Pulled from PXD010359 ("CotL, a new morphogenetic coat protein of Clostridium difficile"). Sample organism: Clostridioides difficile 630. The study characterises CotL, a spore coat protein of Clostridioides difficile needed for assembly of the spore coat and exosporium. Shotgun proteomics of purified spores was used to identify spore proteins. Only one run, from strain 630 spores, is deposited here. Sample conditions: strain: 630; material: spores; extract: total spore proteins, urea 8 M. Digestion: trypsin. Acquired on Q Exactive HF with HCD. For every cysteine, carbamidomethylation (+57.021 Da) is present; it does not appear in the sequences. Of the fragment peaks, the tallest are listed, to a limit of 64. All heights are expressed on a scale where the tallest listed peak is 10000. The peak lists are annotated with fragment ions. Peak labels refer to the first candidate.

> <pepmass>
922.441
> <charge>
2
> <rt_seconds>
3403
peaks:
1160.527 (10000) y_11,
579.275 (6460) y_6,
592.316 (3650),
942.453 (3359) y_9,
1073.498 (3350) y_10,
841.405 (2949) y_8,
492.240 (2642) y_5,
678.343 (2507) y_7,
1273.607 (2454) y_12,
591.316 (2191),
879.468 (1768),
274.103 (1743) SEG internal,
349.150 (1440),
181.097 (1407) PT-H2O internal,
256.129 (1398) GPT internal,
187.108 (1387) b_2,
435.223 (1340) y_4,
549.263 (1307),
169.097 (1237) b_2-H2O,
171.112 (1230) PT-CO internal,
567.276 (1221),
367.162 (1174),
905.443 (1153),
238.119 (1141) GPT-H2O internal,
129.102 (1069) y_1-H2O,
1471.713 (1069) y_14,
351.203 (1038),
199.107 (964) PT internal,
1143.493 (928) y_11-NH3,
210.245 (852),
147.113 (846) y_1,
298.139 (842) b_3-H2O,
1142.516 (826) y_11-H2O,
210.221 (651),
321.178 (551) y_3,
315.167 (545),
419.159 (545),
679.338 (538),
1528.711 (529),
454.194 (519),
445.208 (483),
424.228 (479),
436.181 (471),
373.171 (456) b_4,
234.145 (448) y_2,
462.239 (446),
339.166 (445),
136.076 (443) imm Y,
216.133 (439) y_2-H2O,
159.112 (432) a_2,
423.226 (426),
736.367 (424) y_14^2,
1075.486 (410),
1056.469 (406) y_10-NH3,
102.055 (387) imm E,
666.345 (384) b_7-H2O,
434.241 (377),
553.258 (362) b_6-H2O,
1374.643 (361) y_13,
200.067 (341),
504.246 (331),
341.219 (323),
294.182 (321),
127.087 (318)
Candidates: {"VSEGPTLSMTYVSGNSSK": "very strong"}
Modified residues: none
Bond coverage: 15 of 17
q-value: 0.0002
Taxon: Clostridioides difficile
Order taken from the database: V1-S2, E3-G4